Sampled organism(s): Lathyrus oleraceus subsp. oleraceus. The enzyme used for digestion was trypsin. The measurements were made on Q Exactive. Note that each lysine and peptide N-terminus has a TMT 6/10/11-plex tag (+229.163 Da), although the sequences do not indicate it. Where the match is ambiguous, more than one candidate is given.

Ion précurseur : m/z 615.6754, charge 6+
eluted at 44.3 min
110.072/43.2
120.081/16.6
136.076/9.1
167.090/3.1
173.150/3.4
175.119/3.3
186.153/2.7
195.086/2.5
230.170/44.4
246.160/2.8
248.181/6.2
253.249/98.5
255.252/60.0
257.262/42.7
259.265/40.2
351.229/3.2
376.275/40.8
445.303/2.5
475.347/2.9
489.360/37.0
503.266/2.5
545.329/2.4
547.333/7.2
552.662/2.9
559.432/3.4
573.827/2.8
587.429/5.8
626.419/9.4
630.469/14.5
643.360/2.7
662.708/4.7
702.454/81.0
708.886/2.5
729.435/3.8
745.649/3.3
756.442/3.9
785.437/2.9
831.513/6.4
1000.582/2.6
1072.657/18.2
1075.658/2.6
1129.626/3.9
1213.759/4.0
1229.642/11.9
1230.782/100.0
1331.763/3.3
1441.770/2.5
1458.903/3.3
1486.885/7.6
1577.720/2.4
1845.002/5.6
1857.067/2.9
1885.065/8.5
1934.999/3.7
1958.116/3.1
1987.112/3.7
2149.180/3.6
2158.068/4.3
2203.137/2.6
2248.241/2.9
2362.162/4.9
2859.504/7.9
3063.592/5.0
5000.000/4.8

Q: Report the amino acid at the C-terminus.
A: Lysine, symbol K.

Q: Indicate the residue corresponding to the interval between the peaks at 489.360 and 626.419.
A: gap=137.059; residue=histidine (H); residue mass=137.059

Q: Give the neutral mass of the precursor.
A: M = (m/z − 1.00728) × 6 = 3688.009 Da.

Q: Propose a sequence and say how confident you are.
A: KDPNSEKPATETYVPRDENFGHLK
Assignment confidence: secure, 99%

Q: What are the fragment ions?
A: y1 at 376.28 | y2 at 489.36 | y3 at 626.42 | y10 at 1441.77 | y17 at 2203.14 | b1 at 587.43 | b2 at 702.45 | b5 at 1000.58 | b6 at 1129.63 | b7 at 1486.89 | b11 at 1885.07 | b12 3+ at 662.71 | b13 at 2149.18 | b14 at 2248.24 | b19 at 2859.50 | b21 at 3063.59 | a1 at 559.43 | a11 at 1857.07 | prec 2+ at 1845.00 | int. PNSEK at 785.44 | imm(H) at 110.07 | imm(F) at 120.08 | imm(Y) at 136.08 | cleaved tag at 230.17

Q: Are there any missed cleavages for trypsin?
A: Yes; the enzyme missed 2, after K1 and R16.

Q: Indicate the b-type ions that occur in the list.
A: b1, b2, b5, b6, b7, b11, b12, b13, b14, b19 and b21.